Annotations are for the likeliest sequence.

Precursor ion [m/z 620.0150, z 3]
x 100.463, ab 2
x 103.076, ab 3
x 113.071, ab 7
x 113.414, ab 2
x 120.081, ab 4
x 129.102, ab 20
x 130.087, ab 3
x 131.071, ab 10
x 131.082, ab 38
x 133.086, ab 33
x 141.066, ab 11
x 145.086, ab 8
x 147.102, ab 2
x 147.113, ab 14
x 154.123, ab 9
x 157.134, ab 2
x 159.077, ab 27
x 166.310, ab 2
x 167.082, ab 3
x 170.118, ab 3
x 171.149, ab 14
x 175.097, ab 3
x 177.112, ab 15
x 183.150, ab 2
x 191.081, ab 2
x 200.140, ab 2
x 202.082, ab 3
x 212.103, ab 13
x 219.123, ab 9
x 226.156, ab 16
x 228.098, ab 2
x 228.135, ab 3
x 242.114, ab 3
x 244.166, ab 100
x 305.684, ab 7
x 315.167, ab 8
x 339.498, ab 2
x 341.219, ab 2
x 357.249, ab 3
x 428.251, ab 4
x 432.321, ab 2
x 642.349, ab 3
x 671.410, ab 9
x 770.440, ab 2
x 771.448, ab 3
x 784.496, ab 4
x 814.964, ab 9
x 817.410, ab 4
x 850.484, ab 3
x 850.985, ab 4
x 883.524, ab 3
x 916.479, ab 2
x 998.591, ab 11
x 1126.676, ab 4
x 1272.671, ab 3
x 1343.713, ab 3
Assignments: 147.113 (y1 +K); 244.166 (y2 +P); 357.249 (y3 +I); 671.410 (y6 +SNL); 784.496 (y7 +L); 998.591 (y9 +DV); 1126.676 (y10 +K); 771.448 (y14 2+); 814.964 (y15 2+ +S); 850.484 (y16 2+ +A); 159.077 (b2 +AS); 129.102 (y1-H2O); 130.087 (y1-NH3); 226.156 (y2-H2O); 141.066 (b2-H2O); 212.103 (b3-H2O); 131.082 (a2); 200.140 (int. NL-CO); 202.082 (int. SN); 228.135 (int. NL); 315.167 (int. LSN); 341.219 (int. NLI); 428.251 (int. LSNL); 850.985 (y16 2+ iso1)
Putative peptide: ASASSTNLKDVLSNLIPK
Certainty: 99%
Also possible: none close
Chemical formula: C80H140N22O28
Calculated monoisotopic mass: 1857.0207 Da
Precursor mass error: +1.3 ppm
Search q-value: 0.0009
Taxon: Mus musculus
Measured neutral mass: 1857.023 Da
Peptide ends: one end was not made by the enzyme
Stretches of unproven order: A1-S2, S5-L8, D10-V11, S13-L15

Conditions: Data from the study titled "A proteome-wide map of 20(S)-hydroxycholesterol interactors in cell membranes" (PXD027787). This one is from Mus musculus. Proteolysis was carried out with trypsin. Ions fragmented via HCD.